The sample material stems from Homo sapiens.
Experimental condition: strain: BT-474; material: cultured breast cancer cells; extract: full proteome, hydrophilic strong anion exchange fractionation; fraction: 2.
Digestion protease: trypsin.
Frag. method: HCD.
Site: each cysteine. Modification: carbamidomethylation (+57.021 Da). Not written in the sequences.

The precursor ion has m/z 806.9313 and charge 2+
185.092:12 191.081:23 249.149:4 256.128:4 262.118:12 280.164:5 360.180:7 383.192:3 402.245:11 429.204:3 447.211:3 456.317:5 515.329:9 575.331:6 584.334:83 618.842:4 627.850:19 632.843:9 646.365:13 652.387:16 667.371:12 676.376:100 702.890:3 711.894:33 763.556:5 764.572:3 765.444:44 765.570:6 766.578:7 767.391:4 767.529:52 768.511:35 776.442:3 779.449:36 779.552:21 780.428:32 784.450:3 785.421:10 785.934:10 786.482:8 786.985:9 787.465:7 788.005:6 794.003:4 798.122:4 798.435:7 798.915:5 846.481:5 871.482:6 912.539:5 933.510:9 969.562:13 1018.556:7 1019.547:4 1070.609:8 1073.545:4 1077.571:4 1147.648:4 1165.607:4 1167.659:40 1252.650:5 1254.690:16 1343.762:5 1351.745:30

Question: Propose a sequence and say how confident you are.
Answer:
* (carb)-FAPSPTGFLHLGGLR, 0.99

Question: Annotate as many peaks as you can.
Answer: 185.092 (PS internal); 191.081 (b(1)); 256.128 (APS internal); 262.118 (b(2)); 383.192 (PSPT internal); 402.245 (y(4)); 515.329 (y(5)); 575.331 (y(11)-H2O²⁺); 584.334 (y(11)²⁺); 618.842 (y(12)-H2O²⁺); 627.850 (y(12)²⁺); 652.387 (y(6)); 667.371 (y(13)-H2O²⁺); 676.376 (y(13)²⁺); 702.890 (y(14)-H2O²⁺); 711.894 (y(14)²⁺); 912.539 (y(8)); 969.562 (y(9)); 1070.609 (y(10)); 1167.659 (y(11)); 1254.690 (y(12)); 1351.745 (y(13))